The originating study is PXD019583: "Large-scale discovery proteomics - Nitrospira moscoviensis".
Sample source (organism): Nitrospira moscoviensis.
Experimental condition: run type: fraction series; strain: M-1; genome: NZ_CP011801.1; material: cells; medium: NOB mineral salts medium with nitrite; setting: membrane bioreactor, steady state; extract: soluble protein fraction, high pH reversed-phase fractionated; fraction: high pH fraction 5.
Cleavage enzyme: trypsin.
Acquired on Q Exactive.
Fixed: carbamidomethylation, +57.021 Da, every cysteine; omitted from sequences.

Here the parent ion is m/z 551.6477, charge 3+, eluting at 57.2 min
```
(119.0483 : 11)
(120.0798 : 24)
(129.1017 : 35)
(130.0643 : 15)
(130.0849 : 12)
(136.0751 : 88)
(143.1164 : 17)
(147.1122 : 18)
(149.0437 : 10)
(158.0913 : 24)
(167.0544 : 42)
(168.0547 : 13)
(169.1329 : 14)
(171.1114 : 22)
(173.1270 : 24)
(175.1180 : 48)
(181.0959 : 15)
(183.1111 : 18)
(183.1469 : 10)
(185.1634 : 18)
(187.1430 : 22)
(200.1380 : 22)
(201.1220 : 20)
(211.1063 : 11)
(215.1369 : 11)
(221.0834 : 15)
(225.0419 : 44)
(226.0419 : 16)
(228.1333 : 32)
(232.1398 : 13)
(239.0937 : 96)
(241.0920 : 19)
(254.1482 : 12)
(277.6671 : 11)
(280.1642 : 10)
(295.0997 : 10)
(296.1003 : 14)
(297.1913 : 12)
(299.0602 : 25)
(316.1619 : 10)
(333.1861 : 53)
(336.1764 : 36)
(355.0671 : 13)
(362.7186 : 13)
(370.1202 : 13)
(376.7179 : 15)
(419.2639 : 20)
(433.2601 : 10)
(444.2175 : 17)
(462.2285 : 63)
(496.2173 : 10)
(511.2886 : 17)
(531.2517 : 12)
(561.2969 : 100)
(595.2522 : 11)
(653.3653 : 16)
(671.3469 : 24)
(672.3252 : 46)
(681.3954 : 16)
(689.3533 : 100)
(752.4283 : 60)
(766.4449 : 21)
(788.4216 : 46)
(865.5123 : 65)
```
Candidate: VPAKDVAALVQVETGR
ID confidence: confident
Mods: none
Elemental formula: C72H125N21O23
Explained intensity: 52%
Bond coverage: 10 of 15
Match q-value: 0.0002
Peak assignments: 143.12 -> int VA-CO, 158.09 -> y1-NH3+, 169.13 -> a2+, 171.11 -> int VA, 175.12 -> y1+, 200.14 -> int AK, 228.13 -> int VQ, 232.14 -> y2+, 297.19 -> int PAK, 316.16 -> y3-NH3+, 333.19 -> y3+, 336.18 -> y6-H2O++, 376.72 -> b8++, 433.26 -> b9++, 444.22 -> y4-H2O+, 462.23 -> y4+, 511.29 -> b5+, 561.30 -> y5+, 671.35 -> y6-H2O+, 672.33 -> y6-NH3+, 681.40 -> b7+, 689.35 -> y6+, 752.43 -> b8+, 788.42 -> y7+, 865.51 -> b9+